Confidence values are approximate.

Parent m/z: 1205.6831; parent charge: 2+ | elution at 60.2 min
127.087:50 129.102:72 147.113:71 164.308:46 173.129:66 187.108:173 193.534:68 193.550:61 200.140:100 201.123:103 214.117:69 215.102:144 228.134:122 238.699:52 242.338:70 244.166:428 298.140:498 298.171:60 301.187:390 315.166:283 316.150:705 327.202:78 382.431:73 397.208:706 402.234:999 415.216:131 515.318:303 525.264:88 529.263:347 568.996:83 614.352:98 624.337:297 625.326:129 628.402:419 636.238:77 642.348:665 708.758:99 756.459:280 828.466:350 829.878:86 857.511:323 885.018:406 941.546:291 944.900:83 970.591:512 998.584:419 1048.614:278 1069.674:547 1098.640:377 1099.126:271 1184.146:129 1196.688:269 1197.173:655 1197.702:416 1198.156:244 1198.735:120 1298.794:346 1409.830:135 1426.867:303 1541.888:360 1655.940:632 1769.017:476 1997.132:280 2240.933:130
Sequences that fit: {"N[+0.9840]VTVNILNDQTKVLTQLITGPK": "99%"}
Modified residues: deamidation on N1
Chemical formula: C106H184N28O35
Calculated monoisotopic mass: 2409.3479 Da
Matched intensity: 83%
From protein: Delta-sarcoglycan (SGCD, Q92629)
Location: 108-129
Organism: Homo sapiens
Neutral mass: 2409.352 Da
Stretches of unproven order: N1-V2, T11-K12
Ions assigned: 147.11 (y1), 244.17 (y2), 301.19 (y3), 402.23 (y4), 515.32 (y5), 628.40 (y6), 756.46 (y7), 857.51 (y8), 970.59 (y9), 1069.67 (y10), 1298.79 (y12), 1426.87 (y13), 1541.89 (y14), 1655.94 (y15), 828.47 (y15++), 1769.02 (y16), 885.02 (y16++), 941.55 (y17++), 998.58 (y18++), 1098.64 (y20++), 215.10 (b2), 316.15 (b3), 415.22 (b4), 529.26 (b5), 642.35 (b6), 129.10 (y1-H2O), 1409.83 (y13-NH3), 298.14 (b3-H2O), 397.21 (b4-H2O), 624.34 (b6-H2O), 625.33 (b6-NH3), 187.11 (a2), 614.35 (a6), 1196.69 (precursor-H2O++), 1197.17 (precursor-NH3++), 173.13 (int. VT-CO), 200.14 (int. NI-CO), 201.12 (int. VT), 214.12 (int. VN), 228.13 (int. NI), 315.17 (int. TVN), 327.20 (int. VNI)

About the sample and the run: The sample was taken from Homo sapiens. Proteins were digested with trypsin. Peptides were fragmented with HCD.